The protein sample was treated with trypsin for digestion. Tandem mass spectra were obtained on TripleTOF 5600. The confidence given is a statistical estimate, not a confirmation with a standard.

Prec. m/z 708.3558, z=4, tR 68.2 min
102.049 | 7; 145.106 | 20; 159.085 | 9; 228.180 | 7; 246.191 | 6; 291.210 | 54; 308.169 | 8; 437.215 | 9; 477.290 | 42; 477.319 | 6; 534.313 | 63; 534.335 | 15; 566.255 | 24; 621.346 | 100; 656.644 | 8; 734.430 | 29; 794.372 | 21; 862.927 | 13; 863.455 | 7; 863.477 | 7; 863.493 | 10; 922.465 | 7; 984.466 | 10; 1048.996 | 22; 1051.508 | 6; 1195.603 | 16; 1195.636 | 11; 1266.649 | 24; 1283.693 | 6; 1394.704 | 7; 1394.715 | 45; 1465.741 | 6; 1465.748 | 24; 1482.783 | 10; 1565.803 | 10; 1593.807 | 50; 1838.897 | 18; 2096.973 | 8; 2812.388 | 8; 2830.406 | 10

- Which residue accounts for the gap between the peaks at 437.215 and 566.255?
  The step is 129.040; glutamate (E) has residue mass 129.043 and matches it.

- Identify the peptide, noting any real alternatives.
  1) (+144.10)-YEELDK(+144.10)EAQAQMNEELSGWK(+144.10) (confident)

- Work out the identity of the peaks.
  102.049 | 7 unassigned; 145.106 | 20 unassigned; 159.085 | 9 unassigned; 228.180 | 7 unassigned; 246.191 | 6 unassigned; 291.210 | 54 y1; 308.169 | 8 b1; 437.215 | 9 b2; 477.290 | 42 y2; 477.319 | 6 unassigned; 534.313 | 63 y3; 534.335 | 15 unassigned; 566.255 | 24 b3; 621.346 | 100 y4; 656.644 | 8 unassigned; 734.430 | 29 y5; 794.372 | 21 b5; 862.927 | 13 b12++; 863.455 | 7 unassigned; 863.477 | 7 y6; 863.493 | 10 unassigned; 922.465 | 7 unassigned; 984.466 | 10 b14++; 1048.996 | 22 b15++; 1051.508 | 6 unassigned; 1195.603 | 16 b7; 1195.636 | 11 unassigned; 1266.649 | 24 b8; 1283.693 | 6 unassigned; 1394.704 | 7 b9; 1394.715 | 45 unassigned; 1465.741 | 6 b10; 1465.748 | 24 unassigned; 1482.783 | 10 unassigned; 1565.803 | 10 a11; 1593.807 | 50 b11; 1838.897 | 18 b13; 2096.973 | 8 b15; 2812.388 | 8 unassigned; 2830.406 | 10 parent

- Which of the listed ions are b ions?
  b1, b2, b3, b5, b7, b8, b9, b10, b11, b12, b13, b14 and b15.

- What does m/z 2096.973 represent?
  The peak at m/z 2096.973 is the ion b15, which here means the first 15 residues (YEELDKEAQAQMNEE), charge 1+.

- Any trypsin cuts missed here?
  Cleavage was missed after K6, for a total of 1.

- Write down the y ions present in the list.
  y1, y2, y3, y4, y5 and y6.